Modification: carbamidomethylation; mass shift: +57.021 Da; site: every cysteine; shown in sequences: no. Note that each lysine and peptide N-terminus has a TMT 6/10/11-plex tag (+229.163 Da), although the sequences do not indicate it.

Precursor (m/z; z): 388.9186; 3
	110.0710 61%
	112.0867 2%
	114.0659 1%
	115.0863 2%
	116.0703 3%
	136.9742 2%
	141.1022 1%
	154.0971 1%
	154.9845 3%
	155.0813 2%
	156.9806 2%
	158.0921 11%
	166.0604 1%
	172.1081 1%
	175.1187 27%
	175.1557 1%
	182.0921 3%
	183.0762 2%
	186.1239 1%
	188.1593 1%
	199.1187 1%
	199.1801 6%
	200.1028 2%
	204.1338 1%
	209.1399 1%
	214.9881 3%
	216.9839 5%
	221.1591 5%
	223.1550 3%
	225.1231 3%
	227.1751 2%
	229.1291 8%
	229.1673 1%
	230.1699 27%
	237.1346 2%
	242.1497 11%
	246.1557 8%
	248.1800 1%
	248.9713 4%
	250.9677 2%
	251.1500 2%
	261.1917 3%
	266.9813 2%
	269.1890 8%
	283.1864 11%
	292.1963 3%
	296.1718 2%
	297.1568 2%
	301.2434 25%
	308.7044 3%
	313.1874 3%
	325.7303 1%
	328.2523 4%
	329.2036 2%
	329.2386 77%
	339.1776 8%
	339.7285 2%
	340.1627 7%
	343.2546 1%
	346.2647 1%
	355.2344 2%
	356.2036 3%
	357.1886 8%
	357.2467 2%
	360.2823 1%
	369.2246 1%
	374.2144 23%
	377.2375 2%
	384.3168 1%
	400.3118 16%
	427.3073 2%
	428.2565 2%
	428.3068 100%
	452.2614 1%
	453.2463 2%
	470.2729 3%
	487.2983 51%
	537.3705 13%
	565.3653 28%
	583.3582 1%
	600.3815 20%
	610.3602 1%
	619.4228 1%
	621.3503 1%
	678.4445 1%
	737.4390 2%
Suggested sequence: VVHIIQAR (confidence 99%)
PTMs: only the fixed ones
Formula: C50[13C]4H94N15[15N]O12
Precursor mass error: -0.2 ppm
Explained intensity: 83%
Cleavages seen: 7 of 7
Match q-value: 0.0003
Neutral mass: 1163.734 Da
Fragment assignments: immonium H = 110.0710; immonium R-NH3 = 112.0867; y1-NH3+ = 158.0921; int(QA-CO) = 172.1081; y1+ = 175.1187; int(II-CO) = 199.1801; int(QA) = 200.1028; int(VH-CO) = 209.1399; int(HI-CO) = 223.1550; int(II) = 227.1751; y2-NH3+ = 229.1291; intact tag = 230.1699; int(VH) = 237.1346; int(IQ) = 242.1497; y2+ = 246.1557; int(HI) = 251.1500; b3++ = 283.1864; a1+ = 301.2434; int(IQA) = 313.1874; b1+ = 329.2386; b4++ = 339.7285; int(IIQ) = 355.2344; y3-H2O+ = 356.2036; y3-NH3+ = 357.1886; y6++ = 369.2246; y3+ = 374.2144; a2+ = 400.3118; b2+ = 428.3068; y4-NH3+ = 470.2729; y4+ = 487.2983; a3+ = 537.3705; b3+ = 565.3653; y5-NH3+ = 583.3582; y5+ = 600.3815; b4+ = 678.4445; y6+ = 737.4390

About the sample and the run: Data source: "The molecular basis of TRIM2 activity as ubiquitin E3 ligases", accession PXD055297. The study's record names Homo sapiens and Mus musculus. Digestion enzyme: trypsin. Dissociation method: HCD.